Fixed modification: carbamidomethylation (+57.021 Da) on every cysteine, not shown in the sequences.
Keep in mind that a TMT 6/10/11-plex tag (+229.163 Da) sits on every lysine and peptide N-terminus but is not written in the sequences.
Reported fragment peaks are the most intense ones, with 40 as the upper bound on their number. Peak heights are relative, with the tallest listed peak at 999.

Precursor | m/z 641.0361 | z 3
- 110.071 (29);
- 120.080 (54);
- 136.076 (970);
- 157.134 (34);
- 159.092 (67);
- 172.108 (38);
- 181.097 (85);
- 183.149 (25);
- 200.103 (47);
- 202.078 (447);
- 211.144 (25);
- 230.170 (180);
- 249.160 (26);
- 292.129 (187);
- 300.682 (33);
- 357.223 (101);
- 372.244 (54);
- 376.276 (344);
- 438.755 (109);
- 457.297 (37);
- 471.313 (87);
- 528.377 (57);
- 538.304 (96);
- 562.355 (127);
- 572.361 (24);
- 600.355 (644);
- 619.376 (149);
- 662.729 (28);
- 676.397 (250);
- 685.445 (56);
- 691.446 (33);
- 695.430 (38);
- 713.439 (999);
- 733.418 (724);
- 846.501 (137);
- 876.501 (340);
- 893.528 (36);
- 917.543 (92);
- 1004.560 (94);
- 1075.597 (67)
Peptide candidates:
#1 AAVELYQALGGGWK: uncertain, 60%
#2 AGIELYQALGGGWK: uncertain, 40%
Observed mass: 1920.086 Da
Peak assignments for the first candidate: 136.076 Y immonium, 159.092 W immonium, 172.108 int QA-CO, 200.103 int QA, 230.170 tag ion, 292.129 int YQ, 372.244 b(2)+, 376.276 y(1)+, 471.313 b(3)+, 562.355 y(2)+, 572.361 a(4)+, 600.355 b(4)+, 619.376 y(3)+, 676.397 y(4)+, 685.445 a(5)+, 695.430 b(5)-H2O+, 713.439 b(5)+, 733.418 y(5)+, 846.501 y(6)+, 876.501 b(6)+, 917.543 y(7)+, 1004.560 b(7)+, 1075.597 b(8)+

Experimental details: Species: Chryseobacterium sp. P567. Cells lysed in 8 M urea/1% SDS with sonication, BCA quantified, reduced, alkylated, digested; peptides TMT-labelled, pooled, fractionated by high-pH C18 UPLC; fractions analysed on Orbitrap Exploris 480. Conditions of this sample: strain: WX1; material: cells; time: 24 h; medium: doxycycline degradation medium. Protein digestion was performed with trypsin. The fragmentation method was HCD, and the measurements were made on Orbitrap Exploris 480.